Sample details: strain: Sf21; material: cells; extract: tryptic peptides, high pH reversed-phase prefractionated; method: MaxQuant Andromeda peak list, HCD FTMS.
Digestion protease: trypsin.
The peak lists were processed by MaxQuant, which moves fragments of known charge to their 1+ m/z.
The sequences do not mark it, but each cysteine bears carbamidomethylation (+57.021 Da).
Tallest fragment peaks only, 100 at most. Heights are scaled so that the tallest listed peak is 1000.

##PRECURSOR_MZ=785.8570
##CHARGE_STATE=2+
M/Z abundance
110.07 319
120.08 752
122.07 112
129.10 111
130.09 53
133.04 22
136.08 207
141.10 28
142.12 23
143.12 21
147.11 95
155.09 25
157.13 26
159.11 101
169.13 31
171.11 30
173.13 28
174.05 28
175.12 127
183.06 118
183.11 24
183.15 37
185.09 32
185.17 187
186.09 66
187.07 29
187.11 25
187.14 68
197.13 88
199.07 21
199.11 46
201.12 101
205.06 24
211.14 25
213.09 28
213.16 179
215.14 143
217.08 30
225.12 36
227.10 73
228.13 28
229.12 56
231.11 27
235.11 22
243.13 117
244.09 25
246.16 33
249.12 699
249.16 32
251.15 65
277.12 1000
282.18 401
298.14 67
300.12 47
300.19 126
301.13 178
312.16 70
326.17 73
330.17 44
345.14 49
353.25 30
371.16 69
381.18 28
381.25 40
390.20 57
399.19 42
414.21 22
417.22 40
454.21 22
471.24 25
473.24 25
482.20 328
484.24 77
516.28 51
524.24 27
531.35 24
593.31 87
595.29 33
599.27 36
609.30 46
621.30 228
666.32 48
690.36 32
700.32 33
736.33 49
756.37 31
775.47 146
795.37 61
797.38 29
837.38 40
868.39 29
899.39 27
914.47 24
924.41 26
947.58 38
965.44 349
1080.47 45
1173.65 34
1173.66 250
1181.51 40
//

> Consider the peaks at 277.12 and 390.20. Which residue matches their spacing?
The separation is 113.08, consistent with leucine or isoleucine (L/I) at residue mass 113.08.

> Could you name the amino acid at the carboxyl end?
Tyrosine, written Y.

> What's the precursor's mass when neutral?
1569.699 Da = 2 × (m/z − 1.00728).

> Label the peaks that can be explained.
- y2 +YY, 345.14
- y3 +H, 482.20
- y4 +L, 595.29
- y5 +A, 666.32
- y7 +SD, 868.39
- y8 +P, 965.44
- y9 +D, 1080.47
- y10 +T, 1181.51
- b2 +FE, 277.12
- b3 +L, 390.20
- b4-H2O, 473.24
- a2, 249.12
- internal PS, 185.09
- internal DA, 187.07
- internal LT-CO, 187.14
- internal LT-H2O, 197.13
- internal TD-H2O, 199.07
- internal DP, 213.09
- internal LT, 215.14
- internal TD, 217.08
- internal EL-H2O, 225.12
- internal EL, 243.13
- internal LH, 251.15
- internal DPS, 300.12
- internal HY, 301.13
- internal LTD-H2O, 312.16
- internal LTD, 330.17
- internal PSDA, 371.16
- internal LHY, 414.21
- internal PSDAL, 484.24
- internal PSDALH, 621.30
- imm(H), 110.07
- imm(F), 120.08
- imm(Y), 136.08

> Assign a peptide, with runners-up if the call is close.
1) FELTDPSDALHYY (firm, 99%)

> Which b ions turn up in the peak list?
b2 and b3.

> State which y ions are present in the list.
y2, y3, y4, y5, y7, y8, y9 and y10.

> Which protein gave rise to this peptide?
Nuclear pore complex protein Nup93-like (LOC118273474, A0A9R0DR69, Spodoptera frugiperda), residues 538 to 550 (not unique: other genes encoding it, 2).